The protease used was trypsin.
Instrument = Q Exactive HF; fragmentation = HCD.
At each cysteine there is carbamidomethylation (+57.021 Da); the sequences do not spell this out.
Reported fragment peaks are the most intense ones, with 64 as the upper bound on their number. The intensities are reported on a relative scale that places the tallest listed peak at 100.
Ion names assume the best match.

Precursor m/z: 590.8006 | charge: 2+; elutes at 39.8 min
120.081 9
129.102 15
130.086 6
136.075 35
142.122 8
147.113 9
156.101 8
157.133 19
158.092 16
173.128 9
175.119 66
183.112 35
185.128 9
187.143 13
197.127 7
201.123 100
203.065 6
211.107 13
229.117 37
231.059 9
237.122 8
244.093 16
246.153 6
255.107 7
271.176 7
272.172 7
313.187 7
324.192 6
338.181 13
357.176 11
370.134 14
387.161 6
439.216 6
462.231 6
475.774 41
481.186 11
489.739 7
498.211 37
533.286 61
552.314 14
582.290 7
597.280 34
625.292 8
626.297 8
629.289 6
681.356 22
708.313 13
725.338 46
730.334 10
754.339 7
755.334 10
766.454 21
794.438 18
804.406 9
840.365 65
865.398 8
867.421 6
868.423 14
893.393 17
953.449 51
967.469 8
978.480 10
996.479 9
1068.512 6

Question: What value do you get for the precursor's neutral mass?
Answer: It comes to 1179.587 Da, via (m/z − 1.00728) × 2.

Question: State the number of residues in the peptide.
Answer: 9 residues in total.

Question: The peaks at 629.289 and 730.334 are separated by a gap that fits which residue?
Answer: Between the peaks lies a gap of 101.045, matching threonine (T), for which the residue mass is 101.048.

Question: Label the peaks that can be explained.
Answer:
y1 +R	175.119
y4 +TYI	552.314
y5 +E	681.356
y6 +I	794.438
y7^2 +R	475.774
y8^2 +D	533.286
b2 +DD	231.059
b3 +R	387.161
b5 +IE	629.289
b6 +T	730.334
b7 +Y	893.393
y1-NH3	158.092
y2-NH3	271.176
b3-NH3	370.134
a2	203.065
a7	865.398
parent-NH3^2	582.290
imm. Y	136.075

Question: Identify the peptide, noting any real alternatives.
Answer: DDRIETYIR
Posterior probability: 99%
Runners-up: none
Likely interfering peptide: EVLDQVCYR (2+), giving b2 229.117, y2 338.181, y3 498.211, y4 597.280, y5 725.338, y6 840.365, y7 953.449